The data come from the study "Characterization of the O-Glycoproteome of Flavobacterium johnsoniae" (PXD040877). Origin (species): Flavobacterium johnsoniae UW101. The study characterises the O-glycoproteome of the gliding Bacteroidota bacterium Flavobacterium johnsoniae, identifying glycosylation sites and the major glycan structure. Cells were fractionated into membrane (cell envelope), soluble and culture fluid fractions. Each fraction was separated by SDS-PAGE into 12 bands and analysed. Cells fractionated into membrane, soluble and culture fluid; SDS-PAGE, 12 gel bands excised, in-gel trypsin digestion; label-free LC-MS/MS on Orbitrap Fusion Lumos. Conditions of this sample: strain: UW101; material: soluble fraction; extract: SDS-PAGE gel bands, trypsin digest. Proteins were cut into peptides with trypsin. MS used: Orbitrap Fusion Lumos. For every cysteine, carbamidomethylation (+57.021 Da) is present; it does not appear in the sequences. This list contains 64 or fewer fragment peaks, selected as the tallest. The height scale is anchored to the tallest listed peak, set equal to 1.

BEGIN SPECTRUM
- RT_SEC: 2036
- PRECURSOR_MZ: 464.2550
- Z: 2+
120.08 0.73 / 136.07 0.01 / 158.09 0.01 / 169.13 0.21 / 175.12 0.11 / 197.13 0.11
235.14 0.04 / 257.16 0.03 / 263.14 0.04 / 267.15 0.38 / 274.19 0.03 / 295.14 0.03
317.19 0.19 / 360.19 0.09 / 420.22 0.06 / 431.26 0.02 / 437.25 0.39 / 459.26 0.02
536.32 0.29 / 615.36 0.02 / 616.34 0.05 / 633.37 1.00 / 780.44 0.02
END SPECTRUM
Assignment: FFPVYVR
Probability: 99%
Formula: C48H66N10O9
Mass error: -6.4 ppm
Matched intensity: 99%
Protein: Cytochrome c, class I (Fjoh_2538, A5FGW1)
Location: 4-10
Identified fragments: y1 +R = 175.12; y2 +V = 274.19; y3 +Y = 437.25; y4 +V = 536.32; y5 +P = 633.37; y5^2 = 317.19; y6 +F = 780.44; b2 +FF = 295.14; y1-NH3 = 158.09; y2-NH3 = 257.16; y3-NH3 = 420.22; y5-NH3 = 616.34; a2 = 267.15; internal PV-CO = 169.13; internal PV = 197.13; internal VY-CO = 235.14; internal VY = 263.14; internal PVY = 360.19; internal PVYV = 459.26; Imm-F = 120.08; Imm-Y = 136.07